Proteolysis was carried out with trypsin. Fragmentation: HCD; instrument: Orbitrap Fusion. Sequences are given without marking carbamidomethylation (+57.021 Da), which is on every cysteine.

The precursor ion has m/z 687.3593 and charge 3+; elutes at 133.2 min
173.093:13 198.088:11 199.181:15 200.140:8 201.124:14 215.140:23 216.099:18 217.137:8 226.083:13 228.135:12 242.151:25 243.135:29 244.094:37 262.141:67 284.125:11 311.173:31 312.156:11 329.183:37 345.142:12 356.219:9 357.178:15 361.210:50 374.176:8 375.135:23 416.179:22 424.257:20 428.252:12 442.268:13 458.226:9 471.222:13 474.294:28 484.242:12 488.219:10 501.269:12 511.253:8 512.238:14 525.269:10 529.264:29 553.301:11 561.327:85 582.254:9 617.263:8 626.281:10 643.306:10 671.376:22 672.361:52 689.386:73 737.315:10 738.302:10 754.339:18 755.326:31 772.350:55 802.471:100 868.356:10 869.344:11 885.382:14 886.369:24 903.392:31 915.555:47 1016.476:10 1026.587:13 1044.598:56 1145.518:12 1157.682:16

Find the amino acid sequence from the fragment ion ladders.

Precursor (3+) at m/z 687.3593: neutral mass 2059.056 Da.

y-ion series, C-terminus onward, starting at 19.018 (water plus a proton):
y2 262.141: +243.123 = a gap that could be D + K, or R + S
y3 361.210: +99.069 = V
y4 474.294: +113.084 = L/I
y5 561.327: +87.033 = S
y6 689.386: +128.059 = Q
y7 802.471: +113.085 = L/I
y8 915.555: +113.084 = L/I
y9 1044.598: +129.043 = E
y10 1157.682: +113.084 = L/I
Step from the final y ion to the whole peptide (MH+): 902.38 = unidentified residues

b ladder (N-terminus first), start = proton (1.007):
b2 173.093: +172.086 = a gap that could be A + T
b4 416.179: +243.086 = a gap that could be D + Q, or E + N, or G + W
b5 529.264: +113.085 = L/I
b6 643.306: +114.042 = N
b7 772.350: +129.044 = E
b8 903.392: +131.042 = M
b9 1016.476: +113.084 = L/I
b10 1145.518: +129.042 = E

Result: [gap 172.086][gap 243.086]LNEMLELLQSLV[gap 243.123], incomplete where a mass is shown. L = Leu or Ile.

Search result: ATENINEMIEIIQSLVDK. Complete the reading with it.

AT accounts for the 172.086 gap (calc. 172.085).
EN accounts for the 243.086 gap (calc. 243.086).
DK accounts for the 243.123 gap (calc. 243.122).
Calculated mass 2059.051 Da; observed 2059.056 Da.

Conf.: confident, 99%
Annotation: 262.141 y2 | 361.210 y3 | 474.294 y4 | 561.327 y5 | 689.386 y6 | 802.471 y7 | 915.555 y8 | 1044.598 y9 | 1157.682 y10 | 173.093 b2 | 416.179 b4 | 529.264 b5 | 643.306 b6 | 772.350 b7 | 903.392 b8 | 1016.476 b9 | 1145.518 b10 | 671.376 y6-H2O | 672.361 y6-NH3 | 1026.587 y9-H2O | 284.125 b3-H2O | 511.253 b5-H2O | 512.238 b5-NH3 | 626.281 b6-NH3 | 754.339 b7-H2O | 755.326 b7-NH3 | 885.382 b8-H2O | 886.369 b8-NH3 | 501.269 a5 | 198.088 int. QS-H2O | 200.140 int. NI-CO | 201.124 int. SL | 215.140 int. IE-CO | 216.099 int. QS | 226.083 int. EN-H2O | 228.135 int. NI | 242.151 int. IQ | 243.135 int. IE | 244.094 int. EN | 311.173 int. IQS-H2O | 329.183 int. IQS | 345.142 int. TEN | 356.219 int. IEI | 357.178 int. ENI | 374.176 int. EMI | 375.135 int. NEM | 428.252 int. QSLV | 442.268 int. IIQS | 458.226 int. TENI | 471.222 int. ENIN | 488.219 int. INEM